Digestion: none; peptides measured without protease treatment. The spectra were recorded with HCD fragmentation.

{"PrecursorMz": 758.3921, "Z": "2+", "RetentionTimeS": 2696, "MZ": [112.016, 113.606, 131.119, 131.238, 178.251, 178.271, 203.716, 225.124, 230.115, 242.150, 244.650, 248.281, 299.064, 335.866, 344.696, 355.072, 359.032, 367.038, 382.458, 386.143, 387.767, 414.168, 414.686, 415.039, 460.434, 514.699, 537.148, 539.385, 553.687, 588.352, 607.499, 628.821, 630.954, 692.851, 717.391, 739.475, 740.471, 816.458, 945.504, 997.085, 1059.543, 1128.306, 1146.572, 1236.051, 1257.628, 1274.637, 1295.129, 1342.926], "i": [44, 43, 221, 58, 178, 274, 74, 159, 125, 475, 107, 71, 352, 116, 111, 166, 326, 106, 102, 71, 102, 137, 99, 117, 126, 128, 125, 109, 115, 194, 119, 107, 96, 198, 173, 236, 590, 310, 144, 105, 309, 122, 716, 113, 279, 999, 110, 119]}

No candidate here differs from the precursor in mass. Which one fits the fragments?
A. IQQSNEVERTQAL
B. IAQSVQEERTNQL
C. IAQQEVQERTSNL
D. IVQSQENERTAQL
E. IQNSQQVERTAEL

Option A, IQQSNEVERTQAL. Number of matched b and y ions: 9 for A, 2 for B, 1 for C, 4 for D and 4 for E.

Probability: 0.99
Peak assignments: 225.124 b_2-NH3+; 230.115 TQ internal; 242.150 b_2+; 588.352 y_5+; 628.821 y_11-H2O++; 692.851 b_12++; 717.391 y_6+; 816.458 y_7+; 945.504 y_8+; 1059.543 y_9+; 1146.572 y_10+; 1257.628 y_11-NH3+; 1274.637 y_11+